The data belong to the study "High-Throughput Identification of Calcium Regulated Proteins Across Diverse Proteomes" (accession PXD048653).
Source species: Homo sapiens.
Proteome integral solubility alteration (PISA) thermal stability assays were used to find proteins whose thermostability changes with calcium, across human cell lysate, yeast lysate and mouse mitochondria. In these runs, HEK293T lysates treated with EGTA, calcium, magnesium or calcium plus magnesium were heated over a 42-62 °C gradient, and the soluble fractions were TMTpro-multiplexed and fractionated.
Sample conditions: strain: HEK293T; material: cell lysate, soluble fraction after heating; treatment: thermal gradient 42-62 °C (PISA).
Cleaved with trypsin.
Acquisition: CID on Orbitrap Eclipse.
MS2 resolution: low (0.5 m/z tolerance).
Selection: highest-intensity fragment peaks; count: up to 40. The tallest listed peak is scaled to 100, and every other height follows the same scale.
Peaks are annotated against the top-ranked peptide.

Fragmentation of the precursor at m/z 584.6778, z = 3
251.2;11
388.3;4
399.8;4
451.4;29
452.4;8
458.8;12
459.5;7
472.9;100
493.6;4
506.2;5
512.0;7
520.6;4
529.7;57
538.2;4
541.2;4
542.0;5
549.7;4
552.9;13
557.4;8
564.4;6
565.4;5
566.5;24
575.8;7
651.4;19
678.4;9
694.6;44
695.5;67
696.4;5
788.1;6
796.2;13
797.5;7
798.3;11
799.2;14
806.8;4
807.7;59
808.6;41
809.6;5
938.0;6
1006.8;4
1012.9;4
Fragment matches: [(451.4, "y1 +K[TMTpro]"), (566.5, "y2 +D"), (695.5, "y3 +E"), (694.6, "b3 +[TMTpro]-FLE"), (807.7, "b4 +L"), (472.9, "b5++ +H"), (529.7, "b6++ +L"), (678.4, "y3-NH3"), (520.6, "b6-H2O++"), (696.4, "y3 isotope")]
First choice: [TMTpro]-FLELHLEDK[TMTpro]
How sure: 0.99
Monoisotopic mass: 1751.0115 Da; Error: +0.1 ppm; Backbone bonds with an ion: 6 of 8; Source protein: Diphthine--ammonia ligase (DPH6, Q7L8W6); Residues: 242-250; Observed mass: 1751.012 Da; Stretches of unproven order: F1-E3